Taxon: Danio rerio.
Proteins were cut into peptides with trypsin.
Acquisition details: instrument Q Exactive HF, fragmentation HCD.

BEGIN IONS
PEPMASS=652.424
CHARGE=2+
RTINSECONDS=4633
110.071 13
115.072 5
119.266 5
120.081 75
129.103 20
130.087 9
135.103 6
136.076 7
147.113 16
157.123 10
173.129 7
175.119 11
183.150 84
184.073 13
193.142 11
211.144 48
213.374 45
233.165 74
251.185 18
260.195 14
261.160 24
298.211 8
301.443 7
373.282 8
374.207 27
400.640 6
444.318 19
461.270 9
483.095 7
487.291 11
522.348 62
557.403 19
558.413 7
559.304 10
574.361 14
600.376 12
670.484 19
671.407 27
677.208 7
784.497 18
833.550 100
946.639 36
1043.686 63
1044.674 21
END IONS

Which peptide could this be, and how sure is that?
  LFPLYILALLK (0.99)

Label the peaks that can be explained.
immonium F at 120.081, y1-H2O at 129.103, y1-NH3 at 130.087, immonium Y at 136.076, y1 at 147.113, internal-PL-CO at 183.150, internal-PL at 211.144, a2 at 233.165, y2 at 260.195, b2 at 261.160, internal-ILA at 298.211, y3 at 373.282, internal-PLY at 374.207, y4 at 444.318, internal-PLYI at 487.291, y9++ at 522.348, y5 at 557.403, internal-PLYIL at 600.376, y6 at 670.484, y7 at 833.550, y8 at 946.639, y9 at 1043.686

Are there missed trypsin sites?
No, none.

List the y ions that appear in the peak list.
y1, y2, y3, y4, y5, y6, y7, y8 and y9.

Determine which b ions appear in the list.
b2.

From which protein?
Protein transport protein Sec24A isoform X1 (sec24a, A0A8M1PSG8), residues 902 to 912.